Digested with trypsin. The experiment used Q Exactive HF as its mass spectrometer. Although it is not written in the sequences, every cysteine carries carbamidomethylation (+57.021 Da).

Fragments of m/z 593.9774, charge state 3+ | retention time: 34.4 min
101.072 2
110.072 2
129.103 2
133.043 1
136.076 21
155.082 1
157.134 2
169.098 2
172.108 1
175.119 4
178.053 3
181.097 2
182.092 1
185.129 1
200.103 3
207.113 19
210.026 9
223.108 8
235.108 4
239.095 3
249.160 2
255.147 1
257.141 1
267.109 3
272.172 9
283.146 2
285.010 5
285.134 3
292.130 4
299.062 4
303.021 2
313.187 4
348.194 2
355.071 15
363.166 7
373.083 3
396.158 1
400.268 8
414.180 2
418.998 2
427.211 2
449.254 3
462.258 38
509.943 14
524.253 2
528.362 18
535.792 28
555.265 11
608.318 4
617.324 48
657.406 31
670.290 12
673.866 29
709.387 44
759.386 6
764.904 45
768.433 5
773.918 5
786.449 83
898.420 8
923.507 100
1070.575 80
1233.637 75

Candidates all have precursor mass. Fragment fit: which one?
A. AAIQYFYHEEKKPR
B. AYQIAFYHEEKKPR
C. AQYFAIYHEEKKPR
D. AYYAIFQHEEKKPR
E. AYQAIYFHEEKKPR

It's E: AYQAIYFHEEKKPR. Matched b and y ions per candidate: 10 for A, 13 for B, 11 for C, 9 for D and 16 for E.

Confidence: 99%
Fragment assignments:
mz,ion
175.119,y1
272.172,y2
400.268,y3
528.362,y4
657.406,y5
786.449,y6
923.507,y7
462.258,y7++
1070.575,y8
535.792,y8++
1233.637,y9
617.324,y9++
673.866,y10++
709.387,y11++
235.108,b2
363.166,b3
255.147,y2-NH3
768.433,y6-H2O
608.318,y9-H2O++
764.904,y12-NH3++
207.113,a2
157.134,int AI-CO
172.108,int QA-CO
185.129,int AI
200.103,int QA
257.141,int FH-CO
267.109,int HE
285.134,int FH
292.130,int YQ
313.187,int QAI
348.194,int AIY
414.180,int FHE
101.072,Imm-Q
110.072,Imm-H
136.076,Imm-Y